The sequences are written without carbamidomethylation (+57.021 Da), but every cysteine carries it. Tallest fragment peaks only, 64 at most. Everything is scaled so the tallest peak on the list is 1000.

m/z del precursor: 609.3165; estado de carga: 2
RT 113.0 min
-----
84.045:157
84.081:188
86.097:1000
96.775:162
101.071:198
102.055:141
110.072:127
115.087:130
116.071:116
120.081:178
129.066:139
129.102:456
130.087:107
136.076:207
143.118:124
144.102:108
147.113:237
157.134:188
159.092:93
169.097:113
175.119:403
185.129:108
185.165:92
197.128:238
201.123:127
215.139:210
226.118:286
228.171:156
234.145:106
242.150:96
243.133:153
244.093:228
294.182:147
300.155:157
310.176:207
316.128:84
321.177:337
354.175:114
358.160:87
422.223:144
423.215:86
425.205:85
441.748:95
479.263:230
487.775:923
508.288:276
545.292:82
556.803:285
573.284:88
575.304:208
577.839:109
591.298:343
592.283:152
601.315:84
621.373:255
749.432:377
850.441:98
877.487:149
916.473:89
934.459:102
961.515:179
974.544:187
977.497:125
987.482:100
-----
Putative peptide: AGDPQQLSFVR - secure
PTMs: none
Mass error: -1.3 ppm
Intensity explained: 40%
Bonds covered: 7 of 10
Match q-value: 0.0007
Measured neutral mass: 1216.618 Da
Order not shown by the fragments: A1-G2, S8-V10
Assigned peaks:
* 175.119 = y(1)
* 508.288 = y(4)
* 621.373 = y(5)
* 749.432 = y(6)
* 877.487 = y(7)
* 974.544 = y(8)
* 487.775 = y(8)++
* 545.292 = y(9)++
* 129.066 = b(2)
* 244.093 = b(3)
* 479.263 = y(8)-NH3++
* 101.071 = a(2)
* 354.175 = int(PQQ)
* 84.045 = imm Q-NH3
* 86.097 = imm L/I
* 120.081 = imm F

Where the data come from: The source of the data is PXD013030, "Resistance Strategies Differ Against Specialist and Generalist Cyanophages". Sample conditions: organism: Synechococcus; treatment: cyanophage infection. Cleavage enzyme: trypsin. MS/MS on Q Exactive, fragmentation by HCD.